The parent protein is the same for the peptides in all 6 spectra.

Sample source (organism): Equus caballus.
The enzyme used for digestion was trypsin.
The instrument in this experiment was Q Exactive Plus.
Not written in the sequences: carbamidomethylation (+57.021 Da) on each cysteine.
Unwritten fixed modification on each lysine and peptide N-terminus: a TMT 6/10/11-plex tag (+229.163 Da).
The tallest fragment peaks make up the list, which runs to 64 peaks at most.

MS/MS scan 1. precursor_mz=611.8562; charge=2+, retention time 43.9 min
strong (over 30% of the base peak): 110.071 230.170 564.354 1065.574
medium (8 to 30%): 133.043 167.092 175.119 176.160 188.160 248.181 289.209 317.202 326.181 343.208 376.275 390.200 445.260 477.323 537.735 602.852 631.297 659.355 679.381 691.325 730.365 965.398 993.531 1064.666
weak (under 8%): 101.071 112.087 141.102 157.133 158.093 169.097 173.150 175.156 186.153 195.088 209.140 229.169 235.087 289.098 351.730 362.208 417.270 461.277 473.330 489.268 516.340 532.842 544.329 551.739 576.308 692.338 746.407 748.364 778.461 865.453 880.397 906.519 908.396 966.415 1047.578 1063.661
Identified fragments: y1 +K = 376.275, y2 +T = 477.323, y3 +S = 564.354, y4 +D = 679.381, b1 +S = 317.202, b2 +Q = 445.260, b3 +V = 544.329, b4 +D = 659.355, a1 = 289.209, a2 = 417.270, prec-H2O++ = 602.852, imm Q = 101.071, cleaved tag = 230.170
Possible sequences:
1. SQVDSTK (99%)

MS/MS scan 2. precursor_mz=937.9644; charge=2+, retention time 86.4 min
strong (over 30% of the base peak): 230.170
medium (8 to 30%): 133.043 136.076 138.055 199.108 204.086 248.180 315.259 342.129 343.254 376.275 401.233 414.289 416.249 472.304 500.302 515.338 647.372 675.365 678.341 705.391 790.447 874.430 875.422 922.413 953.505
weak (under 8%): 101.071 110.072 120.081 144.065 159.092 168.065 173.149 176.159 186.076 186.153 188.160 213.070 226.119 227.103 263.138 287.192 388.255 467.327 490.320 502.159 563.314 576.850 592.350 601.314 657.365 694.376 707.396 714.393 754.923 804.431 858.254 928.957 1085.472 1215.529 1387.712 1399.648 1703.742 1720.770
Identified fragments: y1 +K = 376.275, y3 +SE = 592.350, y5 +PT = 790.447, y6 +Y = 953.505, b1 +W = 416.249, b2 +F = 563.314, b3 +D = 678.341, b5 +ED = 922.413, b6 +Y = 1085.472, a1 = 388.255, prec-H2O++ = 928.957, imm F = 120.081, imm Y = 136.076, imm W = 159.092, cleaved tag = 230.170
Possible sequences:
1. WFDEDYPTSEK (99%)

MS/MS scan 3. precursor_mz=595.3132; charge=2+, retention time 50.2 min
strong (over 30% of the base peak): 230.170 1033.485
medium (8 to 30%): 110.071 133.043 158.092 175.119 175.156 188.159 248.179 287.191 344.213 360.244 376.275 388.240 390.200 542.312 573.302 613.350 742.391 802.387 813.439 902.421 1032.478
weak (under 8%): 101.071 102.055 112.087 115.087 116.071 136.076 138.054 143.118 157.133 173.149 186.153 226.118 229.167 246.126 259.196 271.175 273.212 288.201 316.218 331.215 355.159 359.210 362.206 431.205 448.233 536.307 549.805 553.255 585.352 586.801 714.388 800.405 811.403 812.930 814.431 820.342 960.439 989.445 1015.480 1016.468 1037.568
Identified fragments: y1 +R = 175.119, y2 +L = 288.201, y3 +C = 448.233, y7 = 802.387, b1 +G = 287.191, b2 +T = 388.240, b4 +PG = 542.312, b5 +A = 613.350, b6 +E = 742.391, b7 +C = 902.421, y1-NH3 = 158.092, y2-NH3 = 271.175, y3-NH3 = 431.205, a1 = 259.196, a2 = 360.244, a5 = 585.352, prec-NH3++ = 586.801, internal-PGA = 226.118, internal-PGAE = 355.159, imm E = 102.055, imm R-NH3 = 112.087, imm C(cam) = 133.043, cleaved tag = 230.170
Possible sequences:
1. GTPGAECLR (99%)

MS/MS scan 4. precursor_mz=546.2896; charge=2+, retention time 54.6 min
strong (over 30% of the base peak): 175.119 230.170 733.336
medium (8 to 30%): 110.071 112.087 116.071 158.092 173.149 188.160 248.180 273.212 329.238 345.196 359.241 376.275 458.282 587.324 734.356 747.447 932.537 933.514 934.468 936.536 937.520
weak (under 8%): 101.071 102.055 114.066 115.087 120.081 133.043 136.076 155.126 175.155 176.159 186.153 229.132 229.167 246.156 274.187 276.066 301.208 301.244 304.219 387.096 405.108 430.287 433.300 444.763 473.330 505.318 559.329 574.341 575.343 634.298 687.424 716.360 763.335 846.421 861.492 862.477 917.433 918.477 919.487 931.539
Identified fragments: y1 +R = 175.119, y2 +A = 246.156, y3 +L = 359.241, y5 +CD = 634.298, y6 +E = 763.335, b1 +V = 329.238, b2 +E = 458.282, b4 +CD = 733.336, b5 +L = 846.421, y1-NH3 = 158.092, y2-NH3 = 229.132, a1 = 301.244, a2 = 430.287, internal-ECD-H2O = 387.096, internal-ECD = 405.108, imm E = 102.055, imm R-NH3 = 112.087, imm C(cam) = 133.043, cleaved tag = 230.170
Possible sequences:
1. VECDLAR (95%)

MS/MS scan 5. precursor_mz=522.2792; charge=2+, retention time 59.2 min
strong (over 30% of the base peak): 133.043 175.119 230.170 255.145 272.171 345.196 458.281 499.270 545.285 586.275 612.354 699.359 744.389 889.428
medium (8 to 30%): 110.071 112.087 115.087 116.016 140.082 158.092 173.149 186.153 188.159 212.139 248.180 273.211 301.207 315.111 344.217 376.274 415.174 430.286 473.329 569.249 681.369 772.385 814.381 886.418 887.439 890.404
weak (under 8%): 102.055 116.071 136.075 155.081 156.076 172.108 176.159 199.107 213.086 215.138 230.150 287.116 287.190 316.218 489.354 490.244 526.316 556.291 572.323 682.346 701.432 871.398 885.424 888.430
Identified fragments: y1 +R = 175.119, y2 +P = 272.171, y4 +LC = 545.285, b1 +G = 287.190, b3 +PD = 499.270, b4 +L = 612.354, b5 +C = 772.385, y1-NH3 = 158.092, y2-NH3 = 255.145, y3-NH3 = 415.174, a5 = 744.389, imm R-NH3 = 112.087, imm C(cam) = 133.043, cleaved tag = 230.170
Possible sequences:
1. GPDLCPR (95%)

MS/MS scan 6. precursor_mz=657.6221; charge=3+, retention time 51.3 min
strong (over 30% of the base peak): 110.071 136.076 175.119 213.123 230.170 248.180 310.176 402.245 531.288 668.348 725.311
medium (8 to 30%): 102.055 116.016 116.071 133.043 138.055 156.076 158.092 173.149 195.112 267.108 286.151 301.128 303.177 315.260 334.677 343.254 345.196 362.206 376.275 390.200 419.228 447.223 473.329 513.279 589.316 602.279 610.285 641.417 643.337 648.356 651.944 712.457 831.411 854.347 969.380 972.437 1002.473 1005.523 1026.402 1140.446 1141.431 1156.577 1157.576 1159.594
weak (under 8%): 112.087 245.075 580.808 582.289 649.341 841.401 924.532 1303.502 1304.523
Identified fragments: y1 +R = 175.119, y3 +GA = 303.177, y4 +V = 402.245, y5 +E = 531.288, y6 +H = 668.348, y6++ = 334.677, y7 +Y = 831.411, y9 +GN = 1002.473, b2 +GC = 447.223, b3 +Y = 610.285, b4 +D = 725.311, b5 +E = 854.347, b6 +D = 969.380, b7 +G = 1026.402, b8 +N = 1140.446, b9 +Y = 1303.502, y1-NH3 = 158.092, y3-NH3 = 286.151, y5-H2O = 513.279, a2 = 419.228, a3 = 582.289, prec-NH3+++ = 651.944, internal-DE = 245.075, internal-HE = 267.108, internal-YH = 301.128, imm E = 102.055, imm H = 110.071, imm R-NH3 = 112.087, imm C(cam) = 133.043, imm Y = 136.076, cleaved tag = 230.170
Possible sequences:
1. GCYDEDGNYHEVGAR (99%)

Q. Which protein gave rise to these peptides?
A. VWFD domain-containing protein (A0A3Q2HF40).